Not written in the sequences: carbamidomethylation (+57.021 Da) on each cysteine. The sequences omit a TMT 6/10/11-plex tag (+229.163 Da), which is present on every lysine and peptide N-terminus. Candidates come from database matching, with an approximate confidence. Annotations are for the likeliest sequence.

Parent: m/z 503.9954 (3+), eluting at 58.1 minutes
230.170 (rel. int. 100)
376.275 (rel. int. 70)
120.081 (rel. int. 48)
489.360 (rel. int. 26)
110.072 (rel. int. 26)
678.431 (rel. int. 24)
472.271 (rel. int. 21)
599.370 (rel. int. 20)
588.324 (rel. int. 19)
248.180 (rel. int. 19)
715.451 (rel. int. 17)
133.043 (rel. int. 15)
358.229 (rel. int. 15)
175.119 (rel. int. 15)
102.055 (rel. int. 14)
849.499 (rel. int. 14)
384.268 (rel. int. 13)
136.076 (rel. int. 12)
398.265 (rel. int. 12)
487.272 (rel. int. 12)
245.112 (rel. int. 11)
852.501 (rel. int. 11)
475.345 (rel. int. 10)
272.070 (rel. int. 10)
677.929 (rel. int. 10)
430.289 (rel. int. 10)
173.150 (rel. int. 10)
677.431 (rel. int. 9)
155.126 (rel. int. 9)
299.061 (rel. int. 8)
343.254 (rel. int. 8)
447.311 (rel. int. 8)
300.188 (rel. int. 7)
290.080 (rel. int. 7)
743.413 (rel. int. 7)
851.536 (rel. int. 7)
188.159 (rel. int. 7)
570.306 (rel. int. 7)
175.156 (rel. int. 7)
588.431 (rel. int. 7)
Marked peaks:
m/z 230.17: whole tag
m/z 376.28: y1
m/z 489.36: y2
m/z 110.07: immonium H
m/z 715.45: y4
m/z 358.23: y4²⁺
m/z 102.06: immonium E
m/z 398.27: b3²⁺
m/z 852.50: y5
First choice: AKHPELK
P(correct): 0.95
Next best: -
Mods: only the fixed ones
Molecular formula: C61[13C]12H123N14[15N]3O16
Monoisotopic mass: 1508.9647 Da
Precursor mass error: -0.2 ppm
Cleavage: one end was not made by the enzyme

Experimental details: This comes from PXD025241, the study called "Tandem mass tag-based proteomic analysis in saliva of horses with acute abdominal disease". The sample was prepared from Equus caballus. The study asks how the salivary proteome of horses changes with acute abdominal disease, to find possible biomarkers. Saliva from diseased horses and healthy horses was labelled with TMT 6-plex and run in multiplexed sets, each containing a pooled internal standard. The sample: material: saliva; mixed conditions: acute abdominal disease and healthy horses with pooled internal standard. Proteolysis: trypsin. The data come from Q Exactive Plus.